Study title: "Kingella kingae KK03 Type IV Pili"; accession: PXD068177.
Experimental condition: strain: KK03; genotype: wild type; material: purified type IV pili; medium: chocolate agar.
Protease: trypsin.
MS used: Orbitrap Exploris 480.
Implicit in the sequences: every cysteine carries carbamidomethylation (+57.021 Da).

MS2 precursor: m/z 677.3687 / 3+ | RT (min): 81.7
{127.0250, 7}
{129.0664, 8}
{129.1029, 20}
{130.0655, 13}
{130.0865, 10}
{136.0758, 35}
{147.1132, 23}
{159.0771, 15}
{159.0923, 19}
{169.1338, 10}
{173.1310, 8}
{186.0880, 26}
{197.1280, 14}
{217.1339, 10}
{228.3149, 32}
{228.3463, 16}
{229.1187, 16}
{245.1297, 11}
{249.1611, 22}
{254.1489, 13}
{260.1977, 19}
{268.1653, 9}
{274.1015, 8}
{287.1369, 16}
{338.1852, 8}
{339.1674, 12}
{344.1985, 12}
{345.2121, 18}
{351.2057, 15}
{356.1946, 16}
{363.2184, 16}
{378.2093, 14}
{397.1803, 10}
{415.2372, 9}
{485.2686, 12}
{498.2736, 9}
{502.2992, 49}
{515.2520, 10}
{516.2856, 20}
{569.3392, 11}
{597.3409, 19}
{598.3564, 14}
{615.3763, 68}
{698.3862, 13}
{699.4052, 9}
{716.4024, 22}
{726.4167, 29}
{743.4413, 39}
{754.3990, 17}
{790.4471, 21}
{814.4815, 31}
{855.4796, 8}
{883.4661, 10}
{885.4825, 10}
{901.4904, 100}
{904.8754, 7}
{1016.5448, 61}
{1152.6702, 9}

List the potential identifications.
FPVATVTGQLDSAQINQLK [99%]

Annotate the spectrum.
901.4904 b9
615.3763 y5
1016.5448 y9
502.2992 y4
743.4413 y6
814.4815 y7
726.4167 y6-NH3
186.0880 GQ internal
147.1132 y1
716.4024 b7
516.2856 b5
129.1029 y1-H2O
597.3409 b6-H2O
260.1977 y2
287.1369 TGQ internal
356.1946 QIN internal
229.1187 LD internal
159.0771 TG internal
598.3564 y5-NH3
197.1280 PV internal
698.3862 b7-H2O
485.2686 y4-NH3
344.1985 b3
245.1297 b2
130.0865 y1-NH3
883.4661 b9-H2O
217.1339 a2
169.1338 PV-CO internal
268.1653 PVA internal
415.2372 b4
498.2736 b5-H2O

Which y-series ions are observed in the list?
y1, y2, y4, y5, y6, y7 and y9.